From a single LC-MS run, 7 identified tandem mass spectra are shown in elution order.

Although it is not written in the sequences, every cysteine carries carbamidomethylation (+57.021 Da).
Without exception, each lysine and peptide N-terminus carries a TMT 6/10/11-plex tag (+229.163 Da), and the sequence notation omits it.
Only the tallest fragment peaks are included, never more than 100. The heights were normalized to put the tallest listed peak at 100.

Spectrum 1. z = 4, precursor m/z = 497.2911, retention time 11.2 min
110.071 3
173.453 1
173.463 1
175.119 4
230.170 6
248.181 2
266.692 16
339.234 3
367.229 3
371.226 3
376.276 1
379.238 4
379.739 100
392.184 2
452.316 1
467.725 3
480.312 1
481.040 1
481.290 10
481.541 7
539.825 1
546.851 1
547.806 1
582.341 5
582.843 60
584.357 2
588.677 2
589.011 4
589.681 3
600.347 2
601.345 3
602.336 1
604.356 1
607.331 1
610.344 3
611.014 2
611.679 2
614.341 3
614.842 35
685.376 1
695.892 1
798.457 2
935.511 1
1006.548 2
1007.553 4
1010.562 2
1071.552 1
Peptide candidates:
* HLM[+15.9949]EKDPEKR [probable]
Modified residues: oxidation on M3
Bond coverage: 5 of 9
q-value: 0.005
From protein: Calcium/calmodulin-dependent protein kinase type 1 (CAMK1, Q14012)
Assigned peaks:
  110.07 imm. H
  175.12 y1
  230.17 tag ion
  266.69 y2^2
  339.23 a1
  367.23 b1
  371.23 y4-17^2
  379.74 y4^2
  452.32 a2
  480.31 b2
  481.29 precursor-64^4
  481.54 precursor-64^4 isotope
  584.36 int PEK
  602.34 int EKD
  614.84 b6^2

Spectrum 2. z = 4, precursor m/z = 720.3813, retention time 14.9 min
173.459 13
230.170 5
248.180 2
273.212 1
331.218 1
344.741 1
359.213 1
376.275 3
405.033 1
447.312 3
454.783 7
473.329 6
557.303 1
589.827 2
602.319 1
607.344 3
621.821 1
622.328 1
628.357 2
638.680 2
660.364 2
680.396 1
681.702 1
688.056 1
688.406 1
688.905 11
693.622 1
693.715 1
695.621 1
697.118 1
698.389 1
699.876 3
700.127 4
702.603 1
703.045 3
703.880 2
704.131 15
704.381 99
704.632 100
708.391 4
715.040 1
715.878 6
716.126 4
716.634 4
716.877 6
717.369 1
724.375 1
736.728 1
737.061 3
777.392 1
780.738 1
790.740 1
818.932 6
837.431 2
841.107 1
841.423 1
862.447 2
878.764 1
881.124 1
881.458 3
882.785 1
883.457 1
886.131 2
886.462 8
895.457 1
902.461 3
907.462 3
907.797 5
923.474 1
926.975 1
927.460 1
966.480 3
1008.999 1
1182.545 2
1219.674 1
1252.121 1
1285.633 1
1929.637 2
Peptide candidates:
* EKM[+15.9949]YSEPKSEEETCAK [probable]
Modified residues: oxidation on M3
Bond coverage: 11 of 15
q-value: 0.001
From protein: A-kinase anchor protein 3 (AKAP3, O75969)
Assigned peaks:
  230.17 tag ion
  331.22 a1
  359.21 b1
  376.28 y1
  447.31 y2
  557.30 b5^2
  607.34 y3
  621.82 b6^2
  622.33 b6^2 isotope
  704.38 precursor-64^4
  704.63 precursor-64^4 isotope
  708.39 y4
  715.88 precursor-18^4
  716.13 precursor-17^4
  724.38 b12^3
  818.93 y10^2
  837.43 y5
  883.46 y11^2
  926.98 y12^2
  966.48 y6
  1182.55 y8
  1252.12 b15^2

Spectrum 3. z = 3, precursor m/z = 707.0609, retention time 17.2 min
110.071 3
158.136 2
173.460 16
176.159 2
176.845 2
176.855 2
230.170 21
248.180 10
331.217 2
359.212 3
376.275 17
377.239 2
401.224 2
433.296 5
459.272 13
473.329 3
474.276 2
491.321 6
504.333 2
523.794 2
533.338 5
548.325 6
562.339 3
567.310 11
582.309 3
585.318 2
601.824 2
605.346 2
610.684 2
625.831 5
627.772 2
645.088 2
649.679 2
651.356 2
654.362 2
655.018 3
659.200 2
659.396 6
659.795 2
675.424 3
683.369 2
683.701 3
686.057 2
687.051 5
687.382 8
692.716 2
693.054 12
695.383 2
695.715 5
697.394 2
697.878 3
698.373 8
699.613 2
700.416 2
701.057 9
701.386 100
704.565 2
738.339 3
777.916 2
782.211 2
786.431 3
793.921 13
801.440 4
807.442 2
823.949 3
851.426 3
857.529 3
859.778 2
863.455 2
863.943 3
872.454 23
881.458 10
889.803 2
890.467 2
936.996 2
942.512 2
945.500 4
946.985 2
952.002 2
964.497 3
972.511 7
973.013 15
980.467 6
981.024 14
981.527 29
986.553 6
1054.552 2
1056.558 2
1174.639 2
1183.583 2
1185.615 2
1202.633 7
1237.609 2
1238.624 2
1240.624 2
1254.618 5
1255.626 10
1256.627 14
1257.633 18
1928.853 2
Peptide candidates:
* FRPLNESEVNRGDK [secure]
Modified residues: only the fixed ones
Bond coverage: 9 of 13
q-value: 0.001
From protein: Kinesin-1 heavy chain (KIF5B, P33176)
Assigned peaks:
  230.17 tag ion
  376.28 y1
  377.24 b1
  401.22 y5-17^2
  459.27 y6^2
  474.28 y2-17
  523.79 y7^2
  533.34 b2
  548.33 y3
  567.31 y8^2
  601.82 b8^2
  651.36 b9^2
  701.06 precursor-18^3
  701.39 precursor-17^3
  777.92 b11-17^2
  786.43 b11^2
  793.92 y12^2
  801.44 y5-17
  857.53 b5
  863.46 b13-18^2
  863.94 b13-17^2
  872.45 b13^2
  986.55 b6
  1056.56 b7-17
  1174.64 a8
  1185.62 b8-17
  1202.63 b8

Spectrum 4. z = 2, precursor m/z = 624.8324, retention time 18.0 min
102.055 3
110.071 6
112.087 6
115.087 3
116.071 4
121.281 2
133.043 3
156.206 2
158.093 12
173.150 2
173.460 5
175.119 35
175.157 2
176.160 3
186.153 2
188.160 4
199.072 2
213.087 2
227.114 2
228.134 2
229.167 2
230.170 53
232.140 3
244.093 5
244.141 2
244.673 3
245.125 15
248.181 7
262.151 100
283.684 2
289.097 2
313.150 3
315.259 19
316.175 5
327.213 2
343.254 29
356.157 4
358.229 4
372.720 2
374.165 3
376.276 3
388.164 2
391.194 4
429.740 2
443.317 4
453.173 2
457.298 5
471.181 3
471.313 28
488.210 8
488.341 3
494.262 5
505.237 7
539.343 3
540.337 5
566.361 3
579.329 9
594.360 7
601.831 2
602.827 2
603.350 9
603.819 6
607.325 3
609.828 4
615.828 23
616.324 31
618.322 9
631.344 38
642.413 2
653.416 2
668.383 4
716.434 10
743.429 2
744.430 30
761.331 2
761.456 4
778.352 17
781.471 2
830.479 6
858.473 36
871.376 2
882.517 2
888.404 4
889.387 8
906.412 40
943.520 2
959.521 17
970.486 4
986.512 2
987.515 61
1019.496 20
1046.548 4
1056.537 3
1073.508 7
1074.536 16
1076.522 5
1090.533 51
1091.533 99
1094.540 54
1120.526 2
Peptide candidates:
* LQCLNESR [secure]
Modified residues: only the fixed ones
Bond coverage: 7 of 7
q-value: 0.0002
From protein: PITH domain-containing protein 1 (PITHD1, Q9GZP4)
Assigned peaks:
  102.06 imm. E
  112.09 imm. R-17
  133.04 imm. C(cam)
  158.09 y1-17
  175.12 y1
  228.13 int LN
  230.17 tag ion
  244.09 int NE
  244.14 y2-18
  245.13 y2-17
  262.15 y2
  289.10 int QC
  315.26 a1
  343.25 b1
  374.17 y3-17
  388.16 int CLN
  391.19 y3
  443.32 a2
  471.31 b2
  488.21 y4-17
  505.24 y4
  603.35 a3
  615.83 precursor-18^2
  616.32 precursor-17^2
  618.32 y5
  631.34 b3
  716.43 a4
  744.43 b4
  761.33 y6-17
  778.35 y6
  830.48 a5
  858.47 b5
  888.40 y7-18
  889.39 y7-17
  906.41 y7
  959.52 a6
  970.49 b6-17
  987.52 b6
  1046.55 a7
  1056.54 b7-18
  1074.54 b7

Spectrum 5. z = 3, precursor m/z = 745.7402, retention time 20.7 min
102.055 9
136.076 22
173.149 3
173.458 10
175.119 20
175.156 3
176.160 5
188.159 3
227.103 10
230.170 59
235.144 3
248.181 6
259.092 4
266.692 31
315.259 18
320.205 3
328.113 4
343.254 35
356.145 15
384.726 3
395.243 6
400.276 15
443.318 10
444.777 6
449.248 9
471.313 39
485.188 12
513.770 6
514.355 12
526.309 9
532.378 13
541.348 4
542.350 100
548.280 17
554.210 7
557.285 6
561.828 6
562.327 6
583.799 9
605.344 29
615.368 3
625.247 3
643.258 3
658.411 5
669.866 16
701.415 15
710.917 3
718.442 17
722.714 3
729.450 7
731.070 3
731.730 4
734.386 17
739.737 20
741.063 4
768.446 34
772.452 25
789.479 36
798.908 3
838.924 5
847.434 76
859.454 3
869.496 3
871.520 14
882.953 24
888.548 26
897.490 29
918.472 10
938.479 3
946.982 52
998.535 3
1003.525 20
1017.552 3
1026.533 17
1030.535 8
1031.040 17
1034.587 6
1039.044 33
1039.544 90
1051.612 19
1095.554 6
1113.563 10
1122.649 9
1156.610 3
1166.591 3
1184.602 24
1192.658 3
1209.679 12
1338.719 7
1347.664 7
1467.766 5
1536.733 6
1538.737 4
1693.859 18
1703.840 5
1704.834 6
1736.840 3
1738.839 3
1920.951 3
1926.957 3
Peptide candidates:
* LGAAPEEESAYVAGEKR [secure]
Modified residues: only the fixed ones
Bond coverage: 15 of 16
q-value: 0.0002
From protein: NSFL1 cofactor p47 (NSFL1C, Q9UNZ2)
Assigned peaks:
  102.06 imm. E
  136.08 imm. Y
  175.12 y1
  227.10 int PE
  230.17 tag ion
  259.09 int EE
  266.69 y2^2
  315.26 a1
  343.25 b1
  356.15 int PEE
  395.24 y5^2
  400.28 b2
  443.32 a3
  444.78 y6^2
  471.31 b3
  485.19 int PEEE
  514.36 a4
  526.31 y7^2
  532.38 y2
  542.35 b4
  561.83 y8^2
  562.33 y8^2 isotope
  605.34 y9^2
  615.37 int AGEK
  643.26 int PEEESA
  669.87 y10^2
  701.42 y4-17
  718.44 y4
  734.39 y11^2
  739.74 precursor-18^3
  768.45 b6
  772.45 y5-17
  789.48 y5
  798.91 y12^2
  838.92 y13-17^2
  847.43 y13^2
  869.50 a7
  871.52 y6-17
  882.95 y14^2
  888.55 y6
  897.49 b7
  918.47 y15^2
  946.98 y16^2
  998.54 a8
  1026.53 b8
  1034.59 y7-17
  1051.61 y7
  1095.55 b9-18
  1113.56 b9
  1122.65 y8
  1156.61 a10
  1166.59 b10-18
  1184.60 b10
  1192.66 y9-17
  1209.68 y9
  1338.72 y10
  1347.66 b11
  1467.77 y11
  1693.86 y13
  1703.84 b15
  1704.83 b15 isotope

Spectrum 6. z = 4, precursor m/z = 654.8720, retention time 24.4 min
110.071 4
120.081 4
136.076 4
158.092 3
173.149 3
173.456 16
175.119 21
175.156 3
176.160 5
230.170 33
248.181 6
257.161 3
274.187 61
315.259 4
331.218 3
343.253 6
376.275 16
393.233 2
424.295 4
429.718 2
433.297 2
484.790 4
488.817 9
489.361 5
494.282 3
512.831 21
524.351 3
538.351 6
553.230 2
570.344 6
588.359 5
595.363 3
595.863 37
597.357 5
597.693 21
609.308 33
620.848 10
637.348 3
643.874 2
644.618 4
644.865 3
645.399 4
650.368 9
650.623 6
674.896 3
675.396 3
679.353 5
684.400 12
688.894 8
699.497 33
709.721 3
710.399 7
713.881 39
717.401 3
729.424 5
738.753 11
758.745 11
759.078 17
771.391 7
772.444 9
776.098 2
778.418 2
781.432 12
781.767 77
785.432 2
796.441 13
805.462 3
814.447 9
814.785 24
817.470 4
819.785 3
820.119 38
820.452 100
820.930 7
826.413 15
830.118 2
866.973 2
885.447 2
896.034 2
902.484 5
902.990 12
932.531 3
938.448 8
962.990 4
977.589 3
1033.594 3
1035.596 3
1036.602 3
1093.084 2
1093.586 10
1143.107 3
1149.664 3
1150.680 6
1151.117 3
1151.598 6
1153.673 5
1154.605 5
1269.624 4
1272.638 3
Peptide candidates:
* LFKEVDGEGKPYYEVR [secure]
Modified residues: only the fixed ones
Bond coverage: 13 of 15
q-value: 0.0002
From protein: Dipeptidyl peptidase 3 (DPP3, Q9NY33)
Assigned peaks:
  120.08 imm. F
  136.08 imm. Y
  158.09 y1-17
  175.12 y1
  230.17 tag ion
  257.16 y2-17
  274.19 y2
  315.26 a1
  343.25 b1
  424.30 b3^2
  488.82 b4^2
  538.35 b5^2
  553.23 int PYYE
  595.86 b6^2
  597.69 b10^3
  620.85 y8^2
  650.37 precursor-18^4
  650.62 precursor-18^4 isotope
  684.40 b12^3
  688.89 b8^2
  709.72 y14^3
  713.88 y10^2
  717.40 b9^2
  738.75 b13^3
  758.75 y15^3
  759.08 y15^3 isotope
  771.39 y11^2
  781.77 b14^3
  814.79 b15^3
  820.93 y12^2
  826.41 y6
  885.45 y13^2
  896.03 b10^2

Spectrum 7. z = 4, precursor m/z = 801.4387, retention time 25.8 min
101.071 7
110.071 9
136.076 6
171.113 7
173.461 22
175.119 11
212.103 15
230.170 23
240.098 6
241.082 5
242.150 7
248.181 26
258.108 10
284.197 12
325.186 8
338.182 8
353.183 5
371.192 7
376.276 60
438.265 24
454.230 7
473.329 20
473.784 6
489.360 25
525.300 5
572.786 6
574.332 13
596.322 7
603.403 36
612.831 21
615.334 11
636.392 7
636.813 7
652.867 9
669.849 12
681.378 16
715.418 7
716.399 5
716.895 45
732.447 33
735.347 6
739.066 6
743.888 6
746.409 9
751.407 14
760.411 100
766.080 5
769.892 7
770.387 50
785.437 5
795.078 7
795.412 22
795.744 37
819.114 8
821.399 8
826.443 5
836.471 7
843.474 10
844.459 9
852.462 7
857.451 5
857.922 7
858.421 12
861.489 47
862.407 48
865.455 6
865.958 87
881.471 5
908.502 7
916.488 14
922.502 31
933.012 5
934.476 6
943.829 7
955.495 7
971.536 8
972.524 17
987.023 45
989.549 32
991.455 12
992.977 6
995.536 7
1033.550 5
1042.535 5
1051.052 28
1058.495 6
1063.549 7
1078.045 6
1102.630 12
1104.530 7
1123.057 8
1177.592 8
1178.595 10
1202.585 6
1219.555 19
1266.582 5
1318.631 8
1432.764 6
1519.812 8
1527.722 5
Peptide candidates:
* LKNCGCLGASPNLEQLQEENLK [secure]
Modified residues: only the fixed ones
Bond coverage: 15 of 21
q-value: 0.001
From protein: Arginine--tRNA ligase, cytoplasmic (RARS1, P54136)
Assigned peaks:
  101.07 imm. Q
  171.11 int LG
  212.10 int PN
  230.17 tag ion
  240.10 int EQ-18
  242.15 int QL
  258.11 int EQ
  325.19 int PNL
  353.18 int LEQ-18
  371.19 int LEQ
  376.28 y1
  454.23 int PNLE
  489.36 y2
  596.32 b6^2
  603.40 y3
  652.87 b7^2
  681.38 b8^2
  715.42 y4-17
  716.90 b9^2
  732.45 y4
  751.41 b10-18^2
  760.41 b10^2
  843.47 y5-18
  844.46 y5-17
  857.45 b12-17^2
  861.49 y5
  865.96 b12^2
  922.50 b13^2
  971.54 y6-18
  972.52 y6-17
  987.02 b14^2
  989.55 y6
  1042.54 b15-17^2
  1051.05 b15^2
  1078.05 y17-17^2
  1102.63 y7
  1519.81 b10

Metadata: Species sampled: Homo sapiens. The sample: material: sperm from semen; clinical group: normal. Protease: trypsin. Precursors were fragmented using HCD; instrument: Orbitrap Fusion.